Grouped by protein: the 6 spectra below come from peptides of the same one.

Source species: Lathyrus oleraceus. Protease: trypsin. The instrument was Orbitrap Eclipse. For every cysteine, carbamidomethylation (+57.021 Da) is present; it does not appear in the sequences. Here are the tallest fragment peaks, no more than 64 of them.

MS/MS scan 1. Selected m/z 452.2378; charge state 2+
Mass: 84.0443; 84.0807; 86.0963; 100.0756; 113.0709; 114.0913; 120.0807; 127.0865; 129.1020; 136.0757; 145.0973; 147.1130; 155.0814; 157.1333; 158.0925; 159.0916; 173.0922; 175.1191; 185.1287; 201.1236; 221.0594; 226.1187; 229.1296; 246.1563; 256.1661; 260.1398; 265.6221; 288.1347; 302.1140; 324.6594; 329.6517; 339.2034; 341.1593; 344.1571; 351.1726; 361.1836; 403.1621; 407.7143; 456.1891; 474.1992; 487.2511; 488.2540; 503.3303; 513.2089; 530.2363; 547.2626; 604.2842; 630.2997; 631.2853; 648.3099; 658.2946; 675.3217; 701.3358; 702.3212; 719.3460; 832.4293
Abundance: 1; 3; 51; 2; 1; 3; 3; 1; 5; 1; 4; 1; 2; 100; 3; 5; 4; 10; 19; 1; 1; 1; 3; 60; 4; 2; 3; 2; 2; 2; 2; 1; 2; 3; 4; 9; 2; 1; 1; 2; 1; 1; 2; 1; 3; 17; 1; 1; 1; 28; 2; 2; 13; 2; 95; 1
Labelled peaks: 157.13 is a2, 719.35 is y6, 246.16 is y2, 86.10 is Imm-L/I, 648.31 is y5, 185.13 is b2, 547.26 is y4, 701.34 is y6-H2O, 175.12 is y1, 361.18 is y3, 159.09 is Imm-W, 351.17 is y6-H2O++, 256.17 is b3, 145.10 is int(AT-CO), 173.09 is int(AT), 344.16 is y3-NH3, 158.09 is y1-NH3, 530.24 is y4-NH3, 265.62 is y4-NH3++, 229.13 is y2-NH3, 302.11 is int(WD), 474.20 is int(ATWD), 702.32 is y6-NH3, 403.16 is int(TWD), 260.14 is int(TW-CO), 288.13 is int(TW), 324.66 is y5++, 155.08 is int(AT-H2O), 407.71 is y7-H2O++, 630.30 is y5-H2O, 339.20 is b4-H2O, 631.29 is y5-NH3, 832.43 is y7
Peptide: AIATWDAR
Estimated confidence: 99%
Other possibilities: none

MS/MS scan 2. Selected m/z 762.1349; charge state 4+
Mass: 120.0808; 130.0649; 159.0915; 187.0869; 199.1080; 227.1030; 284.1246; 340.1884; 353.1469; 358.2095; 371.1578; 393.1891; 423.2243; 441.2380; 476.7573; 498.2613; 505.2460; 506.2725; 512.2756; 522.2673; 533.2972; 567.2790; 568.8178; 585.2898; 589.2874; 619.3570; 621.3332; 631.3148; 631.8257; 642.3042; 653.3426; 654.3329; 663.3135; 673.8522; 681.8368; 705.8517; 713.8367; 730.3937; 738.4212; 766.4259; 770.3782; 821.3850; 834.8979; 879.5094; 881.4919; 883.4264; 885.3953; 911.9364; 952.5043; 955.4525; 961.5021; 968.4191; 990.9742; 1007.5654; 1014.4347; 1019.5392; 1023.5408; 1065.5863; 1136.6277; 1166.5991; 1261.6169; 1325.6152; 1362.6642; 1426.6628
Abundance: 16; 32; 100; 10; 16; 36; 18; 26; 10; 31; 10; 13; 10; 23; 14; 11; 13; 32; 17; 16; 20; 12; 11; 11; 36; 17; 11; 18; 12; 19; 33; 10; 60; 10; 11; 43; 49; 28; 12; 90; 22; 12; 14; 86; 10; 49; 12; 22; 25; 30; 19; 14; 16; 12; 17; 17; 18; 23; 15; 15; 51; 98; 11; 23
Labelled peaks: 159.09 is Imm-W, 1325.62 is y11, 766.43 is b7, 879.51 is b8, 663.31 is y11++, 1261.62 is y22-H2O++, 883.43 is y15++, 713.84 is y12++, 227.10 is int(PE), 589.29 is y15+++, 653.34 is int(PSHALF), 506.27 is b5, 358.21 is y3, 955.45 is y17++, 340.19 is int(PEL), 1426.66 is y12, 441.24 is int(PELT), 1065.59 is b9, 911.94 is y16++, 770.38 is y13++, 533.30 is b9++, 642.30 is y5, 631.31 is y11-CH4SO++, 284.12 is int(GPE), 619.36 is b6, 1014.43 is y8, 990.97 is y18++, 199.11 is int(TP), 120.08 is Imm-F, 1136.63 is b10, 834.90 is y14++, 393.19 is int(PSHA), 505.25 is y4, 885.40 is y7, 1362.66 is y12-CH4SO, 568.82 is b10++, 681.84 is y12-CH4SO++, 371.16 is int(SGPE)
Peptide: IPSHALFLWASGPELTPTLEQDHM[+15.9949]PNK
Estimated confidence: 99%
Other possibilities: none

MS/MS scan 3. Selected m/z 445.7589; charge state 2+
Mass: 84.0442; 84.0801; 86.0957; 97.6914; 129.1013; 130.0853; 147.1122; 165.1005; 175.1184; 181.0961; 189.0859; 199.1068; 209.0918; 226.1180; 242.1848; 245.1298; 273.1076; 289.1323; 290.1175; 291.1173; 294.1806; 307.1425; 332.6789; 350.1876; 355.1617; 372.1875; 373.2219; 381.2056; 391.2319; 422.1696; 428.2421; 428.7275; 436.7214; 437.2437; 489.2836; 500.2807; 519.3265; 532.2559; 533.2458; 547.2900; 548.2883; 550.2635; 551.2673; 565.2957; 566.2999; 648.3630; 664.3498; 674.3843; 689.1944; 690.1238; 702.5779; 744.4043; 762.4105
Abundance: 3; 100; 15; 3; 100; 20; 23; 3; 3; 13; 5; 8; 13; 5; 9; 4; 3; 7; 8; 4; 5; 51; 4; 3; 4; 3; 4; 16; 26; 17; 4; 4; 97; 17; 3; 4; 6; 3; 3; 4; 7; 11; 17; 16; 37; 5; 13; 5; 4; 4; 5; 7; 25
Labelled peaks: 84.08 is Imm-K-NH3, 129.10 is y1-H2O, 391.23 is y3, 762.41 is y6, 147.11 is y1, 130.09 is y1-NH3, 437.24 is precursor-NH3++, 744.40 is b6, 519.33 is y4, 226.12 is b2-NH3, 294.18 is y2, 648.36 is y5, 500.28 is b4, 355.16 is b3-NH3, 373.22 is y3-H2O, 372.19 is b3, 84.04 is Imm-E-H2O
Peptide: KNEKPFK
Estimated confidence: 99%
Other possibilities: none

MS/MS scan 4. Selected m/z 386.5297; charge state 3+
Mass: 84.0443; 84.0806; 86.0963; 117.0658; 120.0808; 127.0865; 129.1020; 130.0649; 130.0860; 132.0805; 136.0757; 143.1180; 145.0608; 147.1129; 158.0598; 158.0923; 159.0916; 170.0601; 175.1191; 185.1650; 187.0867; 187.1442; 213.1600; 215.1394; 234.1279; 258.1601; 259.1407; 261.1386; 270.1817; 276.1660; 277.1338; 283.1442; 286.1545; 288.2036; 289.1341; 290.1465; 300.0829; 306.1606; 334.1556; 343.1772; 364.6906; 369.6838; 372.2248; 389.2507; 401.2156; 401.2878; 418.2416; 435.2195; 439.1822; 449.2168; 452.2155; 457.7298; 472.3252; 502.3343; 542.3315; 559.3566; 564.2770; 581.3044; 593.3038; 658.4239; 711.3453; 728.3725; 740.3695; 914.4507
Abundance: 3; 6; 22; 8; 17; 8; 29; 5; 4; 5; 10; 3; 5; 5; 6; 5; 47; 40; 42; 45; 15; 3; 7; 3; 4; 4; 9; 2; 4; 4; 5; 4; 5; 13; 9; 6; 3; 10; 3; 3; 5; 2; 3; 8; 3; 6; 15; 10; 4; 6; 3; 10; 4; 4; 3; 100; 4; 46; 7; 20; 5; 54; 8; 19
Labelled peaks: 728.37 is y5, 159.09 is Imm-W, 581.30 is y4, 175.12 is y1, 914.45 is y6, 120.08 is Imm-F, 418.24 is y3, 457.73 is y6++, 136.08 is Imm-Y, 117.07 is a2, 449.22 is y6-NH3++, 84.08 is Imm-K-NH3, 290.15 is y2, 158.09 is y1-NH3, 711.35 is y5-NH3, 364.69 is y5++, 145.06 is b2, 564.28 is y4-NH3, 401.22 is y3-NH3, 343.18 is int(GVW)
Peptide: SGVWFYKDR
Estimated confidence: 99%
Other possibilities: none

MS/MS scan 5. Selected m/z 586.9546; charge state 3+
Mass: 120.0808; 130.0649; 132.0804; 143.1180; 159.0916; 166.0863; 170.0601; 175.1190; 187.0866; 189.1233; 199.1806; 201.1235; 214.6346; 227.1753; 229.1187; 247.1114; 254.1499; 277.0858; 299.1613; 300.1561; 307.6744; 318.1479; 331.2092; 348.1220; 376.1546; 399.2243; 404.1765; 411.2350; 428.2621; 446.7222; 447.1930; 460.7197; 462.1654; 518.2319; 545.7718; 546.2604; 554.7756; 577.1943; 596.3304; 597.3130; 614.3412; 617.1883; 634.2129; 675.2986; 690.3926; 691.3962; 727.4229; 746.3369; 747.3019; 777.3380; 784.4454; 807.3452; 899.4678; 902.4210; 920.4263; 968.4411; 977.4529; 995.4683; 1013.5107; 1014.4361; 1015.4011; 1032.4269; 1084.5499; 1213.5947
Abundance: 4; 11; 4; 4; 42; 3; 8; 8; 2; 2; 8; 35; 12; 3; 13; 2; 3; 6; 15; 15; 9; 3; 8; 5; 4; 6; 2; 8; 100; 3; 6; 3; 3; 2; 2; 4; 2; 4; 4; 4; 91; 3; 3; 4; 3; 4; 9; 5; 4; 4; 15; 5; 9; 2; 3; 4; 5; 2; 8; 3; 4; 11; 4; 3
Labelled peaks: 428.26 is y4, 614.34 is y5, 159.09 is Imm-W, 201.12 is a2, 299.16 is y5-NH3++, 300.16 is b3, 784.45 is y7, 229.12 is b2, 214.63 is y4++, 1032.43 is b10, 307.67 is y5++, 899.47 is y8, 727.42 is y6, 411.24 is y4-NH3, 331.21 is y3, 175.12 is y1, 1013.51 is y9, 399.22 is b4, 447.19 is int(AVM[+15.9949]E), 277.09 is int(M[+15.9949]E), 746.34 is b7, 348.12 is int(M[+15.9949]EA), 1015.40 is b10-NH3, 1084.55 is y10, 675.30 is b6, 546.26 is b5, 597.31 is y5-NH3, 376.15 is int(VM[+15.9949]E), 318.15 is int(AVM[+15.9949]), 1213.59 is y11, 254.15 is int(PGV), 462.17 is int(M[+15.9949]EAN), 247.11 is int(VM[+15.9949])
Peptide: DLAVM[+15.9949]EANDGIWPGVR
Estimated confidence: 99%
Other possibilities: none

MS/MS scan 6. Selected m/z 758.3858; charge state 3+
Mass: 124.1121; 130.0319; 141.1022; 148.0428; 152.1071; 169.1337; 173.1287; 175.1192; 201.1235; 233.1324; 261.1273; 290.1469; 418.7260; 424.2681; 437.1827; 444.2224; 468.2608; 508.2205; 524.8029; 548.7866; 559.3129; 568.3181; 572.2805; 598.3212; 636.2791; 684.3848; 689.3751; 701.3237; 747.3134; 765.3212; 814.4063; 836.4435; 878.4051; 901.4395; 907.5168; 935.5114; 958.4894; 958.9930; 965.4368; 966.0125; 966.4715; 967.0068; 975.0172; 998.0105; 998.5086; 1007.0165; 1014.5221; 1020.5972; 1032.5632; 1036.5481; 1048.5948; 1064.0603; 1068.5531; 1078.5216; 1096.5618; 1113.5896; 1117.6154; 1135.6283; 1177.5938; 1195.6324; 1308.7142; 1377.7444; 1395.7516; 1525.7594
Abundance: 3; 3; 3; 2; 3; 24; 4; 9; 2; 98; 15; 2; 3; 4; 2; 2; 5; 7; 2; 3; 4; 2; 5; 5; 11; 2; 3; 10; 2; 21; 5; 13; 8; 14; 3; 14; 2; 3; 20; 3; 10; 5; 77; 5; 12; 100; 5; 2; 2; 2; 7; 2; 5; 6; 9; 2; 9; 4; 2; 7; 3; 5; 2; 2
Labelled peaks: 1007.02 is y17++, 233.13 is a2, 975.02 is y17-CH4SO++, 765.32 is y6, 965.44 is y8, 261.13 is b2, 901.44 is y8-CH4SO, 998.51 is y17-NH3++, 636.28 is y5, 701.32 is y6-CH4SO, 175.12 is y1, 1096.56 is b9, 878.41 is y7, 1195.63 is b10, 508.22 is y4, 1078.52 is y9, 1377.74 is b12-H2O, 572.28 is y5-CH4SO, 598.32 is b10++, 998.01 is y17-H2O++, 814.41 is y7-CH4SO, 1014.52 is y9-CH4SO, 173.13 is int(LS-CO), 424.27 is int(PGLR), 958.99 is y16++ isotope, 689.38 is b12-H2O++, 548.79 is b9++, 1308.71 is b11, 444.22 is y4-CH4SO, 437.18 is y3, 1525.76 is y13-CH4SO, 1032.56 is b9-CH4SO, 290.15 is y2, 1177.59 is y10, 1395.75 is b12, 201.12 is int(LS), 1113.59 is y10-CH4SO, 958.49 is y16++, 684.38 is b6, 747.31 is y6-H2O
Peptide: M[+15.9949]IPGLRPWEVLSIEQAM[+15.9949]DR
Estimated confidence: 99%
Other possibilities: none

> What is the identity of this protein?
GYF domain-containing protein (KIW84_076767, A0A9D4VXE0, Pisum sativum).

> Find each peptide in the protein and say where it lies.
KNEKPFK (182-188), SGVWFYKDR (270-278), AIATWDAR (326-333), DLAVMEANDGIWPGVR (377-392), IPSHALFLWASGPELTPTLEQDHMPNK (393-419), MIPGLRPWEVLSIEQAMDR (432-450).

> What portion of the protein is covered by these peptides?
86 of 544 residues, which is 16%.